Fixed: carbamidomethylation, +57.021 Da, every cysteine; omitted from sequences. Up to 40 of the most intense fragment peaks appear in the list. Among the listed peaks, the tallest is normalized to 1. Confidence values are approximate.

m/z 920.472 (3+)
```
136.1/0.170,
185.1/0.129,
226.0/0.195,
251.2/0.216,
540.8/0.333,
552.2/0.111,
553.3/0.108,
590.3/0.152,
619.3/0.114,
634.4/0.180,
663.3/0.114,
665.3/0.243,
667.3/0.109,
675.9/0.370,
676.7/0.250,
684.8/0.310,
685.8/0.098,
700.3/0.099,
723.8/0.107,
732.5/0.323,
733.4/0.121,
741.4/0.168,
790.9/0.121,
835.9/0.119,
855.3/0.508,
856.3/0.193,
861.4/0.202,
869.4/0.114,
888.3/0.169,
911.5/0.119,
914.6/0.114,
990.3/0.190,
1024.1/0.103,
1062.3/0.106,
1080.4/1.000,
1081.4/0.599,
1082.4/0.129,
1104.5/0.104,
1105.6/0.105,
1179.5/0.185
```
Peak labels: [(855.3, "y8"), (1080.4, "y10"), (540.8, "y10(2+)"), (1179.5, "y11"), (590.3, "y11(2+)"), (1105.6, "y20(2+)"), (251.2, "b2"), (665.3, "b6"), (861.4, "b8"), (990.3, "b9"), (1104.5, "b10"), (634.4, "b11(2+)"), (684.8, "b12(2+)"), (741.4, "b13(2+)"), (790.9, "b14(2+)"), (675.9, "b12-H2O(2+)"), (732.5, "b13-H2O(2+)"), (914.6, "precursor-H2O(3+)"), (136.1, "imm(Y)"), (856.3, "y8+i"), (1081.4, "y10+i")]
Hits:
#1 LHGEIDPVENYTIVVPQPTHQSSAK (near certain)
Calculated monoisotopic mass: 2758.3926 Da
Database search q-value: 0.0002

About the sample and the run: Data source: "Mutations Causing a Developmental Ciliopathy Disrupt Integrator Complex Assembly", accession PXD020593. The study covers Drosophila melanogaster and Homo sapiens. The protease used was trypsin. Note that the instrument was Orbitrap Fusion. Fragment tolerance: 0.5 m/z.